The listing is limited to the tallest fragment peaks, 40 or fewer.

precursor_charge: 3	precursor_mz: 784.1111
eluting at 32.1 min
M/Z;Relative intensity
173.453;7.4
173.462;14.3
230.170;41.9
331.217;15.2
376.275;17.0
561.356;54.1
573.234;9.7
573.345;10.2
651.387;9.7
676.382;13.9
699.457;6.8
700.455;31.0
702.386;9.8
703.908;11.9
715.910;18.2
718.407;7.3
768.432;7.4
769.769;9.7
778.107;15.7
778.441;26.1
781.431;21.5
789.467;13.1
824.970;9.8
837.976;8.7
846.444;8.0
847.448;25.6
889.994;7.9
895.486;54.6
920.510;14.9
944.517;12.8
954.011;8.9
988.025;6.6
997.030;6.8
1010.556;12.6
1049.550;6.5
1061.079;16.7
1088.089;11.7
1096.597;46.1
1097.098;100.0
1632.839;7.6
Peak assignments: 376.275 (y1) | 561.356 (y3) | 676.382 (y4) | 789.467 (y5) | 920.510 (y6) | 1049.550 (y7) | 703.908 (y8^2) | 768.432 (y9^2) | 824.970 (y10^2) | 954.011 (y12^2) | 1010.556 (y13^2) | 331.217 (b1) | 573.345 (b3) | 702.386 (b4) | 944.517 (b6) | 651.387 (b7^2) | 715.910 (b8^2) | 781.431 (b9^2) | 837.976 (b10^2) | 895.486 (b11^2) | 988.025 (b13^2) | 778.107 (parent-H2O^3) | 778.441 (parent-NH3^3) | 230.170 (whole tag)
Ranking:
* [TMT6plex]-TIEELEK[TMT6plex]EMLN[Deamidated]GQK[TMT6plex] (confidence 0.99)
Mods: a TMT 6/10/11-plex tag on the N-terminus, a TMT 6/10/11-plex tag on K7, deamidation on N11 and a TMT 6/10/11-plex tag on K14; Monoisotopic mass: 2349.3070 Da; Error: +1.9 ppm; Bond coverage: 12 of 13; From protein: Glycerol-3-phosphate dehydrogenase 1-like protein (GPD1L, Q8N335); Precursor neutral mass: 2349.311 Da; Order taken from the database: G12-Q13

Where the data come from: The sample under study is from Homo sapiens. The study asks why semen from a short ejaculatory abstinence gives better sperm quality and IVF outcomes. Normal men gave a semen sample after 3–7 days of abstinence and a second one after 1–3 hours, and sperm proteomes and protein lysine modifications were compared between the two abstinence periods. Recorded for this sample: material: sperm from semen; clinical group: normal. Protein digestion was performed with trypsin. How were the spectra acquired? On Orbitrap Fusion, using HCD.